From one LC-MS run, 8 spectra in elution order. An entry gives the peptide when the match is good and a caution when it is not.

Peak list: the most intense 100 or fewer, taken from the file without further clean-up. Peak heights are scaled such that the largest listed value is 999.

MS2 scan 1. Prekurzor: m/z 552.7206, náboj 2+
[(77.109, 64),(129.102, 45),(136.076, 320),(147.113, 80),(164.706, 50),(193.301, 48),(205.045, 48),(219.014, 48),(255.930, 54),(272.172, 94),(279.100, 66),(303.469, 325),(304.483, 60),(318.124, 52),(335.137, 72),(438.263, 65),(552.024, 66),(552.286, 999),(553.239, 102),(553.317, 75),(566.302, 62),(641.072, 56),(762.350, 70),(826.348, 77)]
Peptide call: YDDM[Oxidation]AQAM[Oxidation]K
Reliability: 30%
Fragment matches: imm Y at 136.076, y1 at 147.113, y7 at 826.348, y7-CH4SO at 762.350, b2 at 279.100, y1-H2O at 129.102

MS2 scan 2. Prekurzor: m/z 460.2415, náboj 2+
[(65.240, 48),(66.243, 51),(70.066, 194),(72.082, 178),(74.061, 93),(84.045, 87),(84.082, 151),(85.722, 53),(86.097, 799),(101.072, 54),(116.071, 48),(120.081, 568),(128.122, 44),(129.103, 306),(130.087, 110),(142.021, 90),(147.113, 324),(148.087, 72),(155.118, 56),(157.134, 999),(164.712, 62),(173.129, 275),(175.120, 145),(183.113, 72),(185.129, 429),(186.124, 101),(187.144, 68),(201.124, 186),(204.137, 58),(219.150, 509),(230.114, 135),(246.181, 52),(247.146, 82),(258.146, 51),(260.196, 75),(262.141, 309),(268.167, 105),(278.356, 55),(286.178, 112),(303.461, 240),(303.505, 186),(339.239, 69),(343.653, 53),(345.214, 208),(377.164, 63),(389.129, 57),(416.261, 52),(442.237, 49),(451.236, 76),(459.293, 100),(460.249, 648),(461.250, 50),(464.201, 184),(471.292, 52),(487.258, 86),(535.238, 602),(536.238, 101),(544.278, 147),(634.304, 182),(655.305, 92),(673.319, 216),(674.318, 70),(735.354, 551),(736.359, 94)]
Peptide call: LATDADSVK
Reliability: 50%
Fragment matches: a2 at 157.134, imm L/I at 86.097, y7 at 735.354, b2 at 185.129, y1 at 147.113, y1-H2O at 129.103, y6 at 634.304, imm V at 72.082, imm K-NH3 at 84.082, b3 at 286.178, y1-NH3 at 130.087, b3-H2O at 268.167, y7+i at 736.359, imm T at 74.061, prec-H2O^2 at 451.236, int(DADS) at 389.129, y2 at 246.181

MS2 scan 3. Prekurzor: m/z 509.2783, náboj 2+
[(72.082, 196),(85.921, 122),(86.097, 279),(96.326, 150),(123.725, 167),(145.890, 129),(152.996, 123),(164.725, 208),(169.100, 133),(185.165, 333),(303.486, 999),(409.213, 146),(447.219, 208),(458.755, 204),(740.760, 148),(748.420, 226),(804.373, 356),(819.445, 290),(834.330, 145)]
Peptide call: TPANQAIFR
Reliability: 85%
Protein's organism: Drosophila melanogaster
Order taken from the database: N4-R9
Fragment matches: y7 at 819.445, imm L/I at 86.097, y6 at 748.420, y8^2 at 458.755

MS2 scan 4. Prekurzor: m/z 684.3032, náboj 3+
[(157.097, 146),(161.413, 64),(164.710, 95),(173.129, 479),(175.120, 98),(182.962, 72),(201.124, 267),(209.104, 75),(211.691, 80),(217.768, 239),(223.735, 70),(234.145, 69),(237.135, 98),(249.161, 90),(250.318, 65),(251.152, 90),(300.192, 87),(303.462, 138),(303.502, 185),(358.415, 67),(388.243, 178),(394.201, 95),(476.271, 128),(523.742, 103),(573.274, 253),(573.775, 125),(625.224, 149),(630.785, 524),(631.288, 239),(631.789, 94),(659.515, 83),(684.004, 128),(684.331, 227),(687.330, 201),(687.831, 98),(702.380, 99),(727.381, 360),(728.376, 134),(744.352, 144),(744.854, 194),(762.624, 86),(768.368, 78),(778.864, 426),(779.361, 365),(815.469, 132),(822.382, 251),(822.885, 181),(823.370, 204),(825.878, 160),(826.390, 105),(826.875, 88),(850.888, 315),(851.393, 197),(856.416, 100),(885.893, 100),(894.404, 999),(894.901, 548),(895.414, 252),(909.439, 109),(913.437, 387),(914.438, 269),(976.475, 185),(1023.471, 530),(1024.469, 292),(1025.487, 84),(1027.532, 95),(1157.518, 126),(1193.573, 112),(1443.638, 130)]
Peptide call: no peptide assigned

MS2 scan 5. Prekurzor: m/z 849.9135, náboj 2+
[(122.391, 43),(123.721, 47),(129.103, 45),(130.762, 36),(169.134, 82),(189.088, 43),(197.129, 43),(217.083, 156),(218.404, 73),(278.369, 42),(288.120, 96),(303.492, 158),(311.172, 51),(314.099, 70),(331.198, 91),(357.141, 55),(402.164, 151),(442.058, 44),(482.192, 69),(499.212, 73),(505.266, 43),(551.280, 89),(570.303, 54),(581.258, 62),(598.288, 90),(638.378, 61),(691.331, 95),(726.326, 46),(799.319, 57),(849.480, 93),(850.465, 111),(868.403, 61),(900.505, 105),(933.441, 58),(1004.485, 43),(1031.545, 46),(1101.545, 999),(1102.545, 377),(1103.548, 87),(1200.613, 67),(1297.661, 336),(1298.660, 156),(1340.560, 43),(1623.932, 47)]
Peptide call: TDANQHDEPFKQIR
Reliability: 45%
Fragment matches: y10 at 1297.661, b2 at 217.083, y10+i at 1298.660, b4 at 402.164, y7-NH3 at 900.505, b3 at 288.120, a2 at 189.088

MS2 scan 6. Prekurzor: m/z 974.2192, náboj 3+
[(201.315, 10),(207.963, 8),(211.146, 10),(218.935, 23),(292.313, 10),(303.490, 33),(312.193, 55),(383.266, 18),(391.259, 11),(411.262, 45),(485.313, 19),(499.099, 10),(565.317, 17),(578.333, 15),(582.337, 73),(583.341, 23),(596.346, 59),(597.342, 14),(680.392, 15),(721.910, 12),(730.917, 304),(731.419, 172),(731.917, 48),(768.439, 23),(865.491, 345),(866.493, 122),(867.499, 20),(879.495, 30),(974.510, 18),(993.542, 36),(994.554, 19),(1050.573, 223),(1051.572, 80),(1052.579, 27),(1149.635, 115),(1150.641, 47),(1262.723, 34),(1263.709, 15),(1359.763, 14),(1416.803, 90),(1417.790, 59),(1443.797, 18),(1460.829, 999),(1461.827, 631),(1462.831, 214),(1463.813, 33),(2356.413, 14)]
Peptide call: no peptide assigned

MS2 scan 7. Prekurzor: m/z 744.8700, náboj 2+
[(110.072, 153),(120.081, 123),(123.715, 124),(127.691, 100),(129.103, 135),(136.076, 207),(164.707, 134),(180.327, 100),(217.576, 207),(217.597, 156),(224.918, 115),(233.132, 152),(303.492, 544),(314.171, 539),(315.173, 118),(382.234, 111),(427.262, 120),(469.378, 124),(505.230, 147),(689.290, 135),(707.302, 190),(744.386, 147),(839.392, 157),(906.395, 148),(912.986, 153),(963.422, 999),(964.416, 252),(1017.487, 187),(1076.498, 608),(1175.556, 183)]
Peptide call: unassigned

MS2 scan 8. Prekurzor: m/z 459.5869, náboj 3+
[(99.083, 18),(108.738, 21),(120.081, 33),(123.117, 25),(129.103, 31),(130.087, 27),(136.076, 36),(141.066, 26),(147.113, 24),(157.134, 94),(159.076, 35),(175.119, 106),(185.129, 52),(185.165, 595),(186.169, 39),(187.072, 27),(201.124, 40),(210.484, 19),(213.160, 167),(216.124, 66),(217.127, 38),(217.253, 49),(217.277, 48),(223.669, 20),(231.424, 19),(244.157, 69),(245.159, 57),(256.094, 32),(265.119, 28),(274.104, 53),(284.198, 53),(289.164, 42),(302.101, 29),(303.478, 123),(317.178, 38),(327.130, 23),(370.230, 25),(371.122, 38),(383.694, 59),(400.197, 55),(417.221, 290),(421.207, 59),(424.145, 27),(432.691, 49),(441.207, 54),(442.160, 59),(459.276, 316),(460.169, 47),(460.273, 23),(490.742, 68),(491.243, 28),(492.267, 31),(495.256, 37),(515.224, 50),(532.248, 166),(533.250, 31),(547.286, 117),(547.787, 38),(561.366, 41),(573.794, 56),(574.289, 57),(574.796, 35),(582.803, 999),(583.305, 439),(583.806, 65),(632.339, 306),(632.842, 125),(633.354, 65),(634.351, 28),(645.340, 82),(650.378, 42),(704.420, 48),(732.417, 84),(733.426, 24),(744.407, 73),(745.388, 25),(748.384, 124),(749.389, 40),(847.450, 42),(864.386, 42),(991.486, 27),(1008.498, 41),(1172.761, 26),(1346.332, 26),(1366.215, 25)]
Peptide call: LVAIGSSTRRC[+58.0055]R
Reliability: 80%
Fragment matches: y10^2 at 582.803, a2 at 185.165, y10^2+i at 583.305, y11^2 at 632.339, b2 at 213.160, y11^2+i at 632.842, y9^2 at 547.286, y1 at 175.119, int(AI-CO) at 157.134, y8^2 at 490.742, y10^2+2i at 583.806, y10-NH3^2 at 574.289, y10-H2O^2 at 573.794, b3 at 284.198, int(AI) at 185.129, a2+i at 186.169, y9^2+i at 547.787, y10-NH3^2+i at 574.796, y8^2+i at 491.243

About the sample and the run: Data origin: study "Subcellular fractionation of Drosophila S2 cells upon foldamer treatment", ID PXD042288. The sample originates from Drosophila melanogaster. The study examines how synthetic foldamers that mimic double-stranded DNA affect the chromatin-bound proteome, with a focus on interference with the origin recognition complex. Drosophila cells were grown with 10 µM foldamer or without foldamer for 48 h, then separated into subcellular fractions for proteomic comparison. The sample: material: cultured cells; medium: Schneider's Drosophila medium; time: 48 h. Cleaved with trypsin. Instrument = Q Exactive HF; fragmentation = HCD.